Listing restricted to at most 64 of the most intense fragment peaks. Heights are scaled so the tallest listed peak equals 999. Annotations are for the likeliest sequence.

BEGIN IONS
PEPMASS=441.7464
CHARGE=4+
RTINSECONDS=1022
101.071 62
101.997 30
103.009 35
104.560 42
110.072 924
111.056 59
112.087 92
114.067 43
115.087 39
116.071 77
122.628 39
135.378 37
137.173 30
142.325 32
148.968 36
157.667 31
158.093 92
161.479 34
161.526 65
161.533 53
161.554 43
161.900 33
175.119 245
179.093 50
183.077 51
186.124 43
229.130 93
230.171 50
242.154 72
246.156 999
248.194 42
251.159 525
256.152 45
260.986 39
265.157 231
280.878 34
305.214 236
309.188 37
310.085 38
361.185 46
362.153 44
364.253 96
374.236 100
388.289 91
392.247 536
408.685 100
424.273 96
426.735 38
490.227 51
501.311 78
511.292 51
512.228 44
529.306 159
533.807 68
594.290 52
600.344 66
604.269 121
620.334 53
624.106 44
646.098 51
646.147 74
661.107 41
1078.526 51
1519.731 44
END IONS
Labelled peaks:
* 175.119 = y1 +R
* 246.156 = y2 +A
* 361.185 = y3 +N[Deamidated]
* 490.227 = y4 +E
* 604.269 = y5 +N
* 392.247 = b1 +[TMTpro]-S
* 529.306 = b2 +H
* 265.157 = b2++
* 600.344 = b3 +A
* 158.093 = y1-NH3
* 229.130 = y2-NH3
* 511.292 = b2-H2O
* 256.152 = b2-H2O++
* 364.253 = a1
* 501.311 = a2
* 101.071 = immonium Q
* 110.072 = immonium H
* 112.087 = immonium R-NH3
* 305.214 = whole tag
Proposed peptides:
1) [TMTpro]-SHAQK[TMTpro]NEN[Deamidated]AR: 99%
Molecular formula: C61[13C]14H124N20[15N]4O24; Mass error: -0.4 ppm; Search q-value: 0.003; Measured neutral mass: 1762.956 Da

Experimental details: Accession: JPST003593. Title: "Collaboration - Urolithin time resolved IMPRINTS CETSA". Species: Homo sapiens. The sample: strain: HEK293; material: cells; fraction: 8. The sample was digested using trypsin. Tandem mass spectra were obtained on Q Exactive by means of HCD fragmentation.